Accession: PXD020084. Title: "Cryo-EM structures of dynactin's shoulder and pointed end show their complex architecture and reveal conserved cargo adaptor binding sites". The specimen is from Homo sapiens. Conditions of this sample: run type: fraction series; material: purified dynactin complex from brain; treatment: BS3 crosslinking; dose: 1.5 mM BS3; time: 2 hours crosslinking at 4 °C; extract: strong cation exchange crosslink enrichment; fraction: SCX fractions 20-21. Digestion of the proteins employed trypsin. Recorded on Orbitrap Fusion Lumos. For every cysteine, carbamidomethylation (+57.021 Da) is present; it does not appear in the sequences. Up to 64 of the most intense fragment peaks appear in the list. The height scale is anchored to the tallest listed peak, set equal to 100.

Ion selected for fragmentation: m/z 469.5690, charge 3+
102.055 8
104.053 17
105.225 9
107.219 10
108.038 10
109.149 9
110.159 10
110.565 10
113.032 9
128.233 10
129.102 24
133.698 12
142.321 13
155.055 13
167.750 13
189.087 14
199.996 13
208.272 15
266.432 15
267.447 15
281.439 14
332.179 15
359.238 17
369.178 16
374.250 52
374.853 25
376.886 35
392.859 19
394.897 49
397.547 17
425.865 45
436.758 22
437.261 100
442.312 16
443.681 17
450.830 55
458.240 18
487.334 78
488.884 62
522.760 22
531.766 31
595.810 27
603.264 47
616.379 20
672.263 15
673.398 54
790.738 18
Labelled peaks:
ion	m/z
y(3)	374.250
y(4)	487.334
y(5)	616.379
y(6)	673.398
y(9)++	531.766
y(10)++	595.810
y(10)+++	397.547
b(5)	603.264
y(1)-H2O	129.102
y(8)-H2O++	458.240
y(9)-H2O++	522.760
a(2)	189.087
immonium E	102.055
immonium M	104.053
Call: DTKEEMGELARK
Reliability: 99%
Modifications: none
Elemental formula: C57H99N17O22S
Theoretical neutral mass: 1405.6871 Da
Mass error: -1.4 ppm
Matched intensity: 37%
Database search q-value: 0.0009
Species: Homo sapiens
Neutral mass: 1405.685 Da